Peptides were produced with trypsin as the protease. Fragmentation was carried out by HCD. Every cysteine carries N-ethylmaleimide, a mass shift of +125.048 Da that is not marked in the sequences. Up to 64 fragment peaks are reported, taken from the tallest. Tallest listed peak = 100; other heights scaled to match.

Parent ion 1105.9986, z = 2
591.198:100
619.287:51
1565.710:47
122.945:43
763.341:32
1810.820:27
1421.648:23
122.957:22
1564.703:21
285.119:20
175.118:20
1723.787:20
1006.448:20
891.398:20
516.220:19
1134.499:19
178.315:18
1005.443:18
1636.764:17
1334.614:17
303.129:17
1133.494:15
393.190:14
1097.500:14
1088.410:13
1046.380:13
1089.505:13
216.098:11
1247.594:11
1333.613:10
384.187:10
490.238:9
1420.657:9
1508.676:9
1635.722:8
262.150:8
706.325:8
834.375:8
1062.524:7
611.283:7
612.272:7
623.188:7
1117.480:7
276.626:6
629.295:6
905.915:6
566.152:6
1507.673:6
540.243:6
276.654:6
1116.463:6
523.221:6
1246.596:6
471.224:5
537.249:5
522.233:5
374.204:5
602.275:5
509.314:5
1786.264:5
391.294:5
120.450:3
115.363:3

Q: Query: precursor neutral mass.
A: 2209.983 Da, calculated as (m/z − 1.00728) × 2.

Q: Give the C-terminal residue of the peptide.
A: The residue is arginine (R).

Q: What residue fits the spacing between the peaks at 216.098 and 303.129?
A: The difference is 87.031, which corresponds to serine (S), residue mass 87.032.

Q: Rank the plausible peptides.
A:
1) TNSVSSAGSSSLQNGAGSPEMSR | 0.99

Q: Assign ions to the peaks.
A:
y1: 175.118
y2: 262.150
y3: 393.190
y4: 522.233
y5: 619.287
y6: 706.325
y7: 763.341
y8: 834.375
y9: 891.398
y10: 1005.443
y11: 1133.494
y12: 1246.596
y13: 1333.613
y14: 1420.657
y15: 1507.673
y16: 1564.703
y17: 1635.722
b2: 216.098
b3: 303.129
y11-NH3: 1116.463
b3-H2O: 285.119
b4-H2O: 384.187
b5-H2O: 471.224
b7-H2O: 629.295
precursor-NH3++: 1097.500
y10 M+1: 1006.448
y11 M+1: 1134.499
y15 M+1: 1508.676